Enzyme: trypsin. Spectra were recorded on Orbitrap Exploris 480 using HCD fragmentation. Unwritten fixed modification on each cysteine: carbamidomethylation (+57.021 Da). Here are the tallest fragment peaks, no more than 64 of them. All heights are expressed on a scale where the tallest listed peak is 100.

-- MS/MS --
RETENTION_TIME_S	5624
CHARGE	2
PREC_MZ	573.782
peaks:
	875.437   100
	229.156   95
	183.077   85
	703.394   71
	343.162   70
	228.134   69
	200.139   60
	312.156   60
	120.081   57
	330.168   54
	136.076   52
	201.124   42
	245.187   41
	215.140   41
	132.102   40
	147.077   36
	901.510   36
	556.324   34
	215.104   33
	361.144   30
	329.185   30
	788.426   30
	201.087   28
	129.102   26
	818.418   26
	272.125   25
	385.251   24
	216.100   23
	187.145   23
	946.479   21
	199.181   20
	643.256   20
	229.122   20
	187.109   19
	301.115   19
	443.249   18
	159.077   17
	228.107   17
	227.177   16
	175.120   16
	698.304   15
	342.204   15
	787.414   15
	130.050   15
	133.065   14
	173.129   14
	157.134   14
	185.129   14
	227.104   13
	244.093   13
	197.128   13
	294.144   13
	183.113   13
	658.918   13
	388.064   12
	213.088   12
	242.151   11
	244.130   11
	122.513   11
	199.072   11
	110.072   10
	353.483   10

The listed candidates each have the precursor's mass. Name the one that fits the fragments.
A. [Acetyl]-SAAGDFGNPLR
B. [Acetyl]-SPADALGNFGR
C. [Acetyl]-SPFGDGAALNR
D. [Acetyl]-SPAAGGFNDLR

Select A ([Acetyl]-SAAGDFGNPLR). Ion matches (b and y): 10 for A, 3 for B, 3 for C and 3 for D.

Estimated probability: 99%
Assigned peaks: y1 = 175.120, y3 = 385.251, y5 = 556.324, y6 = 703.394, y7 = 818.418, y8 = 875.437, y9 = 946.479, b1 = 130.050, b2 = 201.087, b3 = 272.125, b2-H2O = 183.077, a3 = 244.130, int AGD = 244.093, imm. F = 120.081